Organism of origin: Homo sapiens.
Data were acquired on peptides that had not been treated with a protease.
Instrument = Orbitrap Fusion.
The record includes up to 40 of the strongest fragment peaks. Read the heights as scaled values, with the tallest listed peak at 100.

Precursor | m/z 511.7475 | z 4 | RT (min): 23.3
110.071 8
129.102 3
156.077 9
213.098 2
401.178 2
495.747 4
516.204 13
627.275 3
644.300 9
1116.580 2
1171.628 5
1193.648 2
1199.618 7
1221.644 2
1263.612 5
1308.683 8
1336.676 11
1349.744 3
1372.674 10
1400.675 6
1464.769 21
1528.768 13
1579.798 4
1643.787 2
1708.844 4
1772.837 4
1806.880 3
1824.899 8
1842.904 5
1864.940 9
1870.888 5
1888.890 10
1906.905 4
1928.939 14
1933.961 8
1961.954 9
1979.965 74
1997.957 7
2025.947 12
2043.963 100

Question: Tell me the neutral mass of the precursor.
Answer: 2042.961 Da = 4 × (m/z − 1.00728).

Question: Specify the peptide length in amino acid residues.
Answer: A total of 17 residues.

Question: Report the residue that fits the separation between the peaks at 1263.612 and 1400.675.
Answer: Peak-to-peak difference 137.063; matches histidine (H), residue mass 137.059.

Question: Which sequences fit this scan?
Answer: DRPFERTITM(ox)HKDSTGH
ID confidence: 0.99
Could also be: none

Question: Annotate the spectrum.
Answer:
y1: 156.08
y2: 213.10
y4: 401.18
y5: 516.20
y6: 644.30
y15: 1772.84
y16: 1928.94
b9: 1116.58
b10: 1263.61
b11: 1400.68
b12: 1528.77
b13: 1643.79
b16: 1888.89
y6-NH3: 627.28
y15-CH4SO: 1708.84
y16-CH4SO: 1864.94
b10-CH4SO: 1199.62
b11-CH4SO: 1336.68
b12-CH4SO: 1464.77
b13-CH4SO: 1579.80
b16-CH4SO: 1824.90
b16-H2O: 1870.89
a11: 1372.67
precursor-CH4SO^4+: 495.75
precursor: 2043.96
H immonium: 110.07

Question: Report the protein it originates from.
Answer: Syntenin-1 (SDCBP, O00560), residues 192 to 208.

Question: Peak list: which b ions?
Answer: b9, b10, b11, b12, b13 and b16.